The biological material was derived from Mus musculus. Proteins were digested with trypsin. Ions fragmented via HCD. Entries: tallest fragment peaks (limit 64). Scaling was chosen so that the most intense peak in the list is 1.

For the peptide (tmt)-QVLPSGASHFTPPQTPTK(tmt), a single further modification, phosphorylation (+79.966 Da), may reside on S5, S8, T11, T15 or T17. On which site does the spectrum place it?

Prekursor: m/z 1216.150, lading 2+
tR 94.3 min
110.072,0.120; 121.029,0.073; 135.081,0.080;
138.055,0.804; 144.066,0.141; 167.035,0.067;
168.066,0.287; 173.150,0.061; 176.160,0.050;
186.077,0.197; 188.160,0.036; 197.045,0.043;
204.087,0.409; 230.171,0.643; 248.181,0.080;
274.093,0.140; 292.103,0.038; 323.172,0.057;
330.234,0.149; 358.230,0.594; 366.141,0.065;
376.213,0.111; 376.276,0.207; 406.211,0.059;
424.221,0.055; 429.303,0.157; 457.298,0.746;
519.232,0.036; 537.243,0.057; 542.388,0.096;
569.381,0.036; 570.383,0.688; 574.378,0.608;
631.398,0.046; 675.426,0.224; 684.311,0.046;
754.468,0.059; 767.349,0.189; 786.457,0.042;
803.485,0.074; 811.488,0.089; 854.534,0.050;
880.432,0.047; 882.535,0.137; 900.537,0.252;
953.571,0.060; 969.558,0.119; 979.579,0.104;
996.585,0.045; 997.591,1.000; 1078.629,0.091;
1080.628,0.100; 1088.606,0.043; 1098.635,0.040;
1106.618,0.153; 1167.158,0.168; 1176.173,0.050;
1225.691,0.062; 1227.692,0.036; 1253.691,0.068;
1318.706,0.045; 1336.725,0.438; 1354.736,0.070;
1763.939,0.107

Assigned site T11: (tmt)-QVLPSGASHFT(ph)PPQTPTK(tmt). With the modification on T11 there is a fit to b8 at 969.558, b9 at 1106.618 and b10 at 1253.691; with it on S8 there is not. With the modification on T11 there is a fit to y4 at 675.426, y6 at 900.537 and y7 at 997.591; with it on T15 there is not. Fits T11, not S5: b6 at 811.488, b8 at 969.558 and b9 at 1106.618.

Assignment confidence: secure, 99%
Peak identities: imm. H 110.07; intact tag 230.17; PPQ internal 323.17; a1 330.23; b1 358.23; y1 376.28; PPQT internal 424.22; a2 429.30; b2 457.30; PSGASH internal 537.24; a3 542.39; b3 570.38; y3 574.38; y4 675.43; b5 754.47; y5-NH3 786.46; y5 803.49; b6 811.49; a7 854.53; b7 882.54; y6 900.54; b8 969.56; y7-H2O 979.58; y7 997.59; a9 1078.63; y8-H3PO4 1080.63; b9-H2O 1088.61; b9 1106.62; precursor-H3PO4^2 1167.16; a10 1225.69; y9-H3PO4 1227.69; b10 1253.69; b11-H3PO4 1336.73; y15-H3PO4 1763.94